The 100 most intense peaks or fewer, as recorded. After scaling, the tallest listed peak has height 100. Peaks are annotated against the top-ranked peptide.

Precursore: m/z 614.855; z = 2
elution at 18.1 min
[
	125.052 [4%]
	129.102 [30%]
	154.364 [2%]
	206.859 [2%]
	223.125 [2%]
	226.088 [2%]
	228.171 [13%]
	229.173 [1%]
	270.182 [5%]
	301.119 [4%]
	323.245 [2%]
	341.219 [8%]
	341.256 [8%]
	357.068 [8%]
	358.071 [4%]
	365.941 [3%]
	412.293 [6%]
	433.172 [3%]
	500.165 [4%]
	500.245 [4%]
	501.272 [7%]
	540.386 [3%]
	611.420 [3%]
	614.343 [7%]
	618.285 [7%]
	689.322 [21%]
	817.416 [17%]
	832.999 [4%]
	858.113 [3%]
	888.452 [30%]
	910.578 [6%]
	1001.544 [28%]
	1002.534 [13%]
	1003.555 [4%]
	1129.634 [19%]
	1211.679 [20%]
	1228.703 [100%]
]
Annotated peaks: {"433.17": "y4", "618.29": "y6", "689.32": "y7", "817.42": "y8", "888.45": "y9", "1001.54": "y10", "501.27": "y10++", "1129.63": "y11", "228.17": "b2", "341.26": "b3", "412.29": "b4", "540.39": "b5", "611.42": "b6", "910.58": "b9", "301.12": "y3-H2O", "323.25": "b3-H2O", "1228.70": "parent", "229.17": "b2 M+1"}
Peptide call: VKLAKAGKNQGD
Estimated confidence: 99%
Competing matches: -
Monoisotopic mass: 1227.6935 Da
Intensity explained: 69%
Backbone bonds with an ion: 8 of 11
Source protein: Nucleolin (NCL, P19338)
Position in protein: 2-13
Species: Homo sapiens
Observed mass: 1227.695 Da
Order not shown by the fragments: G7-K8, Q10-D12

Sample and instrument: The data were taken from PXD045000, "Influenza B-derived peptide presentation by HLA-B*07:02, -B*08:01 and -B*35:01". The sample is from Homo sapiens. Conditions of this sample: strain: C1R.B*35:01; material: B-lymphoblastoid cells; genotype: transfected with HLA-B*35:01; treatment: uninfected; extract: HLA class I peptides immunopurified with W6/32 antibody; fraction: pool 2. These peptides were analyzed without prior protease digestion. Measurements were performed with Q Exactive as the instrument.